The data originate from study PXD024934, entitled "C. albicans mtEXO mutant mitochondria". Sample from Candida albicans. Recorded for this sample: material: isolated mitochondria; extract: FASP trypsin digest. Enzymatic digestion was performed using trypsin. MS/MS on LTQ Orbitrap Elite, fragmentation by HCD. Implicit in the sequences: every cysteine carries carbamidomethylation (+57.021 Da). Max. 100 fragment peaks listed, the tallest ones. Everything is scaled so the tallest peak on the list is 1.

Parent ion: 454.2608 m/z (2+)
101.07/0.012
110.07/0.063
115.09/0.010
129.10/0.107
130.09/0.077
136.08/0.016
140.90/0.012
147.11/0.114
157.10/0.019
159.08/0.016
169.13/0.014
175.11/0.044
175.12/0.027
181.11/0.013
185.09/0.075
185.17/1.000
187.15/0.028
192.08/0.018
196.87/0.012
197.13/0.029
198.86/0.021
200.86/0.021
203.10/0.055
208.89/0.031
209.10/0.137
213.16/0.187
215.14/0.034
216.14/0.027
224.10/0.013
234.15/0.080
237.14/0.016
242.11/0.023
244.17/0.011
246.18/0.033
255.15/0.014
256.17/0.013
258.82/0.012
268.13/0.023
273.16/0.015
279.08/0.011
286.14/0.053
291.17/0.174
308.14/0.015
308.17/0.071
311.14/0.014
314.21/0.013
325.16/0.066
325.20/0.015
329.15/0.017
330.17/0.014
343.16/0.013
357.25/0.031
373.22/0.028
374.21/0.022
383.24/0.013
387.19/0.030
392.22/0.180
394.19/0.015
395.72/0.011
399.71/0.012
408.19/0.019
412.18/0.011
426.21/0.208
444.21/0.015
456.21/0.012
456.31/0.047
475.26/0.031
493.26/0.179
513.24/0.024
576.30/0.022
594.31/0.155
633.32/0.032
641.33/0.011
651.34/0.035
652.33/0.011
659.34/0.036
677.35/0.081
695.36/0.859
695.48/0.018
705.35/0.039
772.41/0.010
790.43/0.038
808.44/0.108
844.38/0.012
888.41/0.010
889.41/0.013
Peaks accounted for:
m/z 129.10: y1-H2O
m/z 130.09: y1-NH3
m/z 147.11: y1
m/z 159.08: int TG
m/z 175.11: int TT-CO
m/z 185.09: int TT-H2O
m/z 185.17: a2
m/z 187.15: int IT-CO
m/z 197.13: int IT-H2O
m/z 203.10: int TT
m/z 213.16: b2
m/z 215.14: int IT
m/z 216.14: y2-H2O
m/z 234.15: y2
m/z 273.16: y3-H2O
m/z 291.17: y3
m/z 314.21: b3
m/z 374.21: y4-H2O
m/z 392.22: y4
m/z 395.72: y8-H2O²⁺
m/z 475.26: y5-H2O
m/z 493.26: y5
m/z 576.30: y6-H2O
m/z 594.31: y6
m/z 677.35: y7-H2O
m/z 695.36: y7
m/z 790.43: y8-H2O
m/z 808.44: y8
Potential peptides:
- VITTTTGSK (99%)
Chemical formula: C38H70N10O15
Theoretical neutral mass: 906.5022 Da
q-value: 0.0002
Precursor neutral mass: 906.507 Da
Residues whose order the peaks leave open: none